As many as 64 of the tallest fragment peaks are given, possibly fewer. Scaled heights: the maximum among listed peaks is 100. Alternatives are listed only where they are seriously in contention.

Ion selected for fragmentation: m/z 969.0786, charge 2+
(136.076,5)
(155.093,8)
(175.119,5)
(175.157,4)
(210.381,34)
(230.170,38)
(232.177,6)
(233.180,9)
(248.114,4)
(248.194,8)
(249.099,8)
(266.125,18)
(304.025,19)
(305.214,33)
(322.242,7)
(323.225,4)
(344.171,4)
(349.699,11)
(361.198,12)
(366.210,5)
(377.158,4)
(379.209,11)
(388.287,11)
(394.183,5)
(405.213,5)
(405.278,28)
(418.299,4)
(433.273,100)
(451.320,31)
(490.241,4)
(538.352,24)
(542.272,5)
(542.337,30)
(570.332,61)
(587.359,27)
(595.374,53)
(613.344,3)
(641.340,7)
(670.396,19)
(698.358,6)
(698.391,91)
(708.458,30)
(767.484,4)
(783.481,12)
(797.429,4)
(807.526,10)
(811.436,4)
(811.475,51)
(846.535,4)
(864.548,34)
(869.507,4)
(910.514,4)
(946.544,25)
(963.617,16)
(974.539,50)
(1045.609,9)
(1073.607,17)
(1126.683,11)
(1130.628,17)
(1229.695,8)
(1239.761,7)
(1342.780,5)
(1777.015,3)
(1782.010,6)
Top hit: (+304.21)-QHQLYVGVLGSK(+304.21) (confidence 99%)
Mods: a TMTpro tag on the N-terminus and a TMTpro tag on K12
Elemental formula: C76[13C]14H147N19[15N]4O23
Calculated mass: 1936.1391 Da
Precursor error: +1.8 ppm
Matched intensity: 74%
Organism: Rattus norvegicus
Interpreted peaks:
(136.076,5) [immonium Y]
(155.093,8) [n/a]
(175.119,5) [n/a]
(175.157,4) [n/a]
(210.381,34) [n/a]
(230.170,38) [n/a]
(232.177,6) [n/a]
(233.180,9) [n/a]
(248.114,4) [n/a]
(248.194,8) [n/a]
(249.099,8) [n/a]
(266.125,18) [int. HQ]
(304.025,19) [n/a]
(305.214,33) [whole tag]
(322.242,7) [n/a]
(323.225,4) [n/a]
(344.171,4) [n/a]
(349.699,11) [n/a]
(361.198,12) [n/a]
(366.210,5) [n/a]
(377.158,4) [n/a]
(379.209,11) [int. HQL]
(388.287,11) [n/a]
(394.183,5) [n/a]
(405.213,5) [int. QLY]
(405.278,28) [a1+]
(418.299,4) [n/a]
(433.273,100) [b1+]
(451.320,31) [y1+]
(490.241,4) [n/a]
(538.352,24) [y2+]
(542.272,5) [int. HQLY]
(542.337,30) [a2+]
(570.332,61) [b2+]
(587.359,27) [n/a]
(595.374,53) [y3+]
(613.344,3) [n/a]
(641.340,7) [n/a]
(670.396,19) [a3+]
(698.358,6) [n/a]
(698.391,91) [b3+]
(708.458,30) [y4+]
(767.484,4) [n/a]
(783.481,12) [a4+]
(797.429,4) [n/a]
(807.526,10) [y5+]
(811.436,4) [n/a]
(811.475,51) [b4+]
(846.535,4) [y6-H2O+]
(864.548,34) [y6+]
(869.507,4) [n/a]
(910.514,4) [n/a]
(946.544,25) [a5+]
(963.617,16) [y7+]
(974.539,50) [b5+]
(1045.609,9) [a6+]
(1073.607,17) [b6+]
(1126.683,11) [y8+]
(1130.628,17) [b7+]
(1229.695,8) [b8+]
(1239.761,7) [y9+]
(1342.780,5) [b9+]
(1777.015,3) [n/a]
(1782.010,6) [n/a]

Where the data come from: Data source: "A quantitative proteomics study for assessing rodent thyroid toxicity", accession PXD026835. Origin (species): Rattus norvegicus. Experimental condition: strain: Wistar (RjHan:WI), male; material: liver; fraction: 1. Enzyme used for proteolysis: trypsin. Recorded with HCD fragmentation (instrument: Q Exactive HF).